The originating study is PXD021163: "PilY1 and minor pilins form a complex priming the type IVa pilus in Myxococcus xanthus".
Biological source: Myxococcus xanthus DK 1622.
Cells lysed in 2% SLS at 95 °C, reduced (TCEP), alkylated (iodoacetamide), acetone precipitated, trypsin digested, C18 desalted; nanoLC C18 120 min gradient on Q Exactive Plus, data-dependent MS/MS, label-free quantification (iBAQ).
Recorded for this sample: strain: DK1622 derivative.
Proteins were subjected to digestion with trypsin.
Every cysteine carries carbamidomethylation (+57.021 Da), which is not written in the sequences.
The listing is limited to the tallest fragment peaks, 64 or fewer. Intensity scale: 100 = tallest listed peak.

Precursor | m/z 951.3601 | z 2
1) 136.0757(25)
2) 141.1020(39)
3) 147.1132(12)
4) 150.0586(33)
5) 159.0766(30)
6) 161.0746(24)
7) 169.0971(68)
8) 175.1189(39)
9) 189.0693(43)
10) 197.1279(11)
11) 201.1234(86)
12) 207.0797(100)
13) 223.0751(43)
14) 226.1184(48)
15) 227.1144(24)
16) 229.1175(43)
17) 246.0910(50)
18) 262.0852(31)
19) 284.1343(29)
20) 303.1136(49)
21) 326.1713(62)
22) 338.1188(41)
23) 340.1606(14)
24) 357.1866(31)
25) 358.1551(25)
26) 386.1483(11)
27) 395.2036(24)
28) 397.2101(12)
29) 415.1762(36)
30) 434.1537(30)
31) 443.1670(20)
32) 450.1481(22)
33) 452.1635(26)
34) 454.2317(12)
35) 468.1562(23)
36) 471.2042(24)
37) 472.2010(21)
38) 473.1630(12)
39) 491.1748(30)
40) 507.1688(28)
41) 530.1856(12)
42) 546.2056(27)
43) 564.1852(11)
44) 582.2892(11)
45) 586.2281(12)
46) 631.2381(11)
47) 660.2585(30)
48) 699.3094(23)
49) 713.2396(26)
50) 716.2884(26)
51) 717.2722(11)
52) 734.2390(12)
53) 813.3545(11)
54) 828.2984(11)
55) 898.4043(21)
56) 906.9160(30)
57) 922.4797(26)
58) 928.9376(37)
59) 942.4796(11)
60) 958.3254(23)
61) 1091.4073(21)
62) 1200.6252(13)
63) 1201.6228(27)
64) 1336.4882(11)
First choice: DLPAGGGMGGMGGMGGM[Oxidation]GGMGM
How sure: more likely than not
Alternative assignments: DLPAGGGMGGMGGM[Oxidation]GGMGGMGM - less likely; DLPAGGGMGGMGGMGGMGGM[Oxidation]GM - less likely
Localization is not certain.
Protein match: Chaperonin GroEL 2 (groEL2, Q1D2S1) | Protein positions: 528-549 | Species: Myxococcus xanthus
Peak identities for the leading candidate:
* 150.0586 = y1
* 189.0693 = y2-H2O
* 201.1234 = a2
* 207.0797 = y2
* 226.1184 = internal PAG
* 229.1175 = b2
* 246.0910 = internal GGM
* 262.0852 = internal GGM[Oxidation]
* 303.1136 = internal GGGM
* 326.1713 = b3
* 338.1188 = y3
* 340.1606 = internal PAGGG
* 397.2101 = b4
* 452.1635 = y5
* 454.2317 = b5
* 471.2042 = internal PAGGGM
* 699.3094 = b8
* 713.2396 = y8
* 813.3545 = b10
* 958.3254 = y11